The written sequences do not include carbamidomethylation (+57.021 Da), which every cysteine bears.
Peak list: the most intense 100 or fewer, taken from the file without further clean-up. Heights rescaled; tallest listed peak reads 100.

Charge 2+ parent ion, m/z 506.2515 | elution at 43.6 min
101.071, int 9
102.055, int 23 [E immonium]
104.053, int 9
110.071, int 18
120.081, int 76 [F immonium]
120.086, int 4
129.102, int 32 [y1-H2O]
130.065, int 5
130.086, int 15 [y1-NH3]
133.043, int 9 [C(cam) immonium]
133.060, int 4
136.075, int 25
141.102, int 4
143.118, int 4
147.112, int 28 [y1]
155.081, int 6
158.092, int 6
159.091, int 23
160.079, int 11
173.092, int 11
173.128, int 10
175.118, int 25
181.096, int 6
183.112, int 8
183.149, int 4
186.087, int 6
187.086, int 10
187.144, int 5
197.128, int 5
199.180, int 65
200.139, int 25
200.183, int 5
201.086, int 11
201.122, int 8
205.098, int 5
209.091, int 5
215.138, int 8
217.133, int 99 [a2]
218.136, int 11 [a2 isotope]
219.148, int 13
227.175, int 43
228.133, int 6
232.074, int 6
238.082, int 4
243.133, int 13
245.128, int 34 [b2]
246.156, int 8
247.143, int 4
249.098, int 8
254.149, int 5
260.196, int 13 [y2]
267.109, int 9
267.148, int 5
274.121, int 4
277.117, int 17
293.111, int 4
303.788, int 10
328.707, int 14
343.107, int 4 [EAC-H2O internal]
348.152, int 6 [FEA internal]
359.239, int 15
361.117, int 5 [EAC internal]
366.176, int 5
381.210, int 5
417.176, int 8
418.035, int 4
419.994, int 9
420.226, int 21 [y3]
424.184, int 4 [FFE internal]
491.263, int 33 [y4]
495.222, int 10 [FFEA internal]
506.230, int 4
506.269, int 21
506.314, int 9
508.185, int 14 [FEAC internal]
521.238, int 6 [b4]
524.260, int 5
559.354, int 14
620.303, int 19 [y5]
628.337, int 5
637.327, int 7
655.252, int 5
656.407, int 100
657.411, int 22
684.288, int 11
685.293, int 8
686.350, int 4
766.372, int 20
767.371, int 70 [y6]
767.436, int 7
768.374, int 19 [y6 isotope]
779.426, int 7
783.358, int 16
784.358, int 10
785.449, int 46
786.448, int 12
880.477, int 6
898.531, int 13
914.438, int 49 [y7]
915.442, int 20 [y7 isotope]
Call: PFFEACIK - confident, 99%
Mods: only the fixed ones | Chemical formula: C48H70N10O12S | Calculated mass: 1010.4895 Da | Share of listed intensity explained: 40% | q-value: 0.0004 | Order not shown by the fragments: none

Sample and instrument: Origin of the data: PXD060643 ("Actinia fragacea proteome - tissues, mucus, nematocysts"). The sample derives from Actinia fragacea. Enzyme used for proteolysis: trypsin. Fragmentation was carried out by HCD, with Q Exactive HF as the instrument.